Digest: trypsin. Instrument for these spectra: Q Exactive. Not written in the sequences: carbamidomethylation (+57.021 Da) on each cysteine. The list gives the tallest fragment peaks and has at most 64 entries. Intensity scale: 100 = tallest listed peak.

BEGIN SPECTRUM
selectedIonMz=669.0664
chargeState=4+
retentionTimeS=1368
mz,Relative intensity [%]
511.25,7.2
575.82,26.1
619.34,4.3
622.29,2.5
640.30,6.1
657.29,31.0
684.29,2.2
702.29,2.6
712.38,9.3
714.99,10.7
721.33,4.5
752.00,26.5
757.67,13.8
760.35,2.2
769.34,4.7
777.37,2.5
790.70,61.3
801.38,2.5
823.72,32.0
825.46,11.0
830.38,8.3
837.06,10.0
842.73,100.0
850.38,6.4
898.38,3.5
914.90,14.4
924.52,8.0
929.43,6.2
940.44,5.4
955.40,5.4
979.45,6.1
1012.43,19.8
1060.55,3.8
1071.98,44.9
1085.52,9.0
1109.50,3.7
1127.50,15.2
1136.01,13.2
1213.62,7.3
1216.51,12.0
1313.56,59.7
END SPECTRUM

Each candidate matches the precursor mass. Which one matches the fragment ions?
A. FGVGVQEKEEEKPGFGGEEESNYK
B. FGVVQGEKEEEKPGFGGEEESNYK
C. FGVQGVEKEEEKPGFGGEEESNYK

B (FGVVQGEKEEEKPGFGGEEESNYK). Per candidate, the matched b and y ions number 15 for A, 18 for B and 15 for C.

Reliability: secure
Interpreted peaks:
842.73	y23+++
790.70	y21+++
1313.56	y12+
1071.98	y19++
823.72	y22+++
657.29	y12++
1012.43	y9+
1127.50	y20-NH3++
914.90	y16++
757.67	y20+++
1136.01	y20++
1216.51	y11+
714.99	y19+++
511.25	y4+
850.38	y15++
640.30	y5+
955.40	y8+
769.34	y6+
898.38	y7+
622.29	y5-H2O+